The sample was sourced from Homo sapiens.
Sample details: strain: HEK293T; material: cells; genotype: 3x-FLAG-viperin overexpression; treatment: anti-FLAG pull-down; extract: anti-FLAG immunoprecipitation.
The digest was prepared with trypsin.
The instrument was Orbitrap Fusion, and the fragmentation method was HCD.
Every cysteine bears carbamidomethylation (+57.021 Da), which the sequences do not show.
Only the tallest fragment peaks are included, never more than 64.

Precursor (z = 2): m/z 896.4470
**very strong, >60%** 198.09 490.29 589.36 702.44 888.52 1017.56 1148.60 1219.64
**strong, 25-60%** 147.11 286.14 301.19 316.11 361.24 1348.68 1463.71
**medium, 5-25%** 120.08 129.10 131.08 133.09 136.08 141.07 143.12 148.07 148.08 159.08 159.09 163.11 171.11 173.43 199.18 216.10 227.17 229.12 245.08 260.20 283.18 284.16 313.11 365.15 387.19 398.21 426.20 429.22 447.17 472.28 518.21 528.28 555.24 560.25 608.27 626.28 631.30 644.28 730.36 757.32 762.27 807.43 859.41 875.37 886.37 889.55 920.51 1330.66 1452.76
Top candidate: GTGLDEAMEWLVETLK - 99%
Modifications: none
Elemental formula: C79H126N18O27S
Calculated monoisotopic mass: 1790.8761 Da
Error: +1.9 ppm
Bond coverage: 14 of 15
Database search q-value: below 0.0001
Protein: ADP-ribosylation factor-like protein 1 (ARL1, P40616)
Species: Homo sapiens
Observed mass: 1790.879 Da
Stretches of unproven order: G1-T2
Interpreted peaks: 1148.60 is y(9); 1219.64 is y(10); 198.09 is b(3)-H2O; 490.29 is y(4); 888.52 is y(7); 1017.56 is y(8); 589.36 is y(5); 702.44 is y(6); 1463.71 is y(12); 361.24 is y(3); 1348.68 is y(11); 286.14 is internal-GLD; 316.11 is internal-DEA; 147.11 is y(1); 426.20 is b(5)-H2O; 472.28 is y(4)-H2O; 245.08 is internal-DE; 626.28 is b(7)-H2O; 447.17 is internal-MEW; 555.24 is b(6)-H2O; 143.12 is internal-GL-CO; 260.20 is y(2); 216.10 is b(3); 159.09 is immonium W; 129.10 is y(1)-H2O; 141.07 is b(2)-H2O; 171.11 is internal-GL; 387.19 is internal-TGLD; 159.08 is b(2); 429.22 is internal-EWL; 560.25 is internal-MEWL; 229.12 is internal-LD; 644.28 is b(7); 518.21 is internal-AMEW; 886.37 is b(9)-H2O; 757.32 is b(8)-H2O; 528.28 is internal-EWLV; 131.08 is a(2)